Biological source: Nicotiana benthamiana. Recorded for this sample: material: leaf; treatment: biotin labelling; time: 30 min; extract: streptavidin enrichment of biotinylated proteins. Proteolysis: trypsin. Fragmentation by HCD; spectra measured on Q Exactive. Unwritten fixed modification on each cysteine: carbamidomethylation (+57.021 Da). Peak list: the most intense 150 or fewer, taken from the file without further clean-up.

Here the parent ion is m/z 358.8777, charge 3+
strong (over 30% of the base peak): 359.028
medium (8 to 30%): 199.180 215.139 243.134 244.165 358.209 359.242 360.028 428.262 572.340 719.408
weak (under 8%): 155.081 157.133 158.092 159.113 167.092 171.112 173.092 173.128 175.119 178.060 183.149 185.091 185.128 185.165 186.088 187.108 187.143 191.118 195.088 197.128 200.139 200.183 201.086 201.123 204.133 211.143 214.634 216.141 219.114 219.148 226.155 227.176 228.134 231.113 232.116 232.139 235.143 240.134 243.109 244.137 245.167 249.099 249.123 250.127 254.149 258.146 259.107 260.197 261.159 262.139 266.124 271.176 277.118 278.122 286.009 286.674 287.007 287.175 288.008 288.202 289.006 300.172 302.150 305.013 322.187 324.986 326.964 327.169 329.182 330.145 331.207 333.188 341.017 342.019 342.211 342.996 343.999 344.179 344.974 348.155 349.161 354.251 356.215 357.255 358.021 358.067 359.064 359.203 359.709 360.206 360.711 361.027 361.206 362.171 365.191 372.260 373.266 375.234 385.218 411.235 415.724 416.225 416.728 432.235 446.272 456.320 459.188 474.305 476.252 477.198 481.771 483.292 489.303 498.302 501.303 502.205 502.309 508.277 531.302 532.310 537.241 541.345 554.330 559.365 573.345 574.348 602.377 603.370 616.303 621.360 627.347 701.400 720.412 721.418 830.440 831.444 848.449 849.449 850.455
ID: IIEFAEKPK (firm)
Modified residues: none
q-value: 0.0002
Precursor neutral mass: 1073.611 Da
Assignments:
  244.165 y2+ +PK
  372.260 y3+ +K
  501.303 y4+ +E
  572.340 y5+ +A
  286.674 y5++
  719.408 y6+ +F
  848.449 y7+ +E
  227.176 b2+ +II
  356.215 b3+ +E
  226.155 y2-H2O+
  354.251 y3-H2O+
  483.292 y4-H2O+
  554.330 y5-H2O+
  701.400 y6-H2O+
  830.440 y7-H2O+
  415.724 y7-H2O++
  199.180 a2+
  329.182 int AEK
  330.145 int EFA-H2O
  348.155 int EFA
  476.252 int FAEK
  477.198 int EFAE
  200.183 a2+ iso1
  245.167 y2+ iso1
  287.175 y5++ iso1
  349.161 int EFA iso1
  373.266 y3+ iso1
  416.225 y7-H2O++ iso1
  416.728 y7-H2O++ iso2
  502.309 y4+ iso1
  573.345 y5+ iso1
  574.348 y5+ iso2
  720.412 y6+ iso1
  721.418 y6+ iso2
  831.444 y7-H2O+ iso1
  849.449 y7+ iso1
  850.455 y7+ iso2